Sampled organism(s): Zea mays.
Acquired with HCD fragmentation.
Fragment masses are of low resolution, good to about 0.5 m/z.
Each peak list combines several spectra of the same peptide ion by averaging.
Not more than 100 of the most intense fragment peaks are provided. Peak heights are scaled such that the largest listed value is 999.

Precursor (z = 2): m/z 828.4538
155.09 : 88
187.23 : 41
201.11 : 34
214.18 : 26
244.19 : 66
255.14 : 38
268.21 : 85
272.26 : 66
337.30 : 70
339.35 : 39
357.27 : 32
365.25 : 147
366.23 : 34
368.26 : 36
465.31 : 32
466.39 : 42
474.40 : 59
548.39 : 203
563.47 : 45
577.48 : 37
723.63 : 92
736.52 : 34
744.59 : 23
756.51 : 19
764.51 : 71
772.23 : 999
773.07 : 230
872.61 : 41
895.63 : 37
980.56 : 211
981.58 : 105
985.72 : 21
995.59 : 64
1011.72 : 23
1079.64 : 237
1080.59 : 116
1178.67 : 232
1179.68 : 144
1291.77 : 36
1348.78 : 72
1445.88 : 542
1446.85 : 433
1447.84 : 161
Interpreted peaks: 272.26 (y2 +PR), 548.39 (y4 +LY), 764.51 (y6 +TD), 980.56 (y8 +SE), 1079.64 (y9 +V), 1178.67 (y10 +V), 1291.77 (y11 +I), 1348.78 (y12 +G), 1445.88 (y13 +P), 723.63 (y13^2), 772.23 (y14^2 +P), 365.25 (b4), 577.48 (b6 +IV), 255.14 (y2-17), 337.30 (a4), 366.23 (b4 iso1), 981.58 (y8 iso1), 1080.59 (y9 iso1), 1179.68 (y10 iso1), 1446.85 (y13 iso1)
Interpretation: LPPGIVVSETDLYPR (confidence 99%)
Modifications: none; Elemental formula: C76H122N18O23; Calculated mass: 1654.8930 Da; Explained intensity: 75%; Backbone bonds with an ion: 10 of 14; Order not fixed by the main ion series: S8-E9, T10-D11, L12-Y13, P14-R15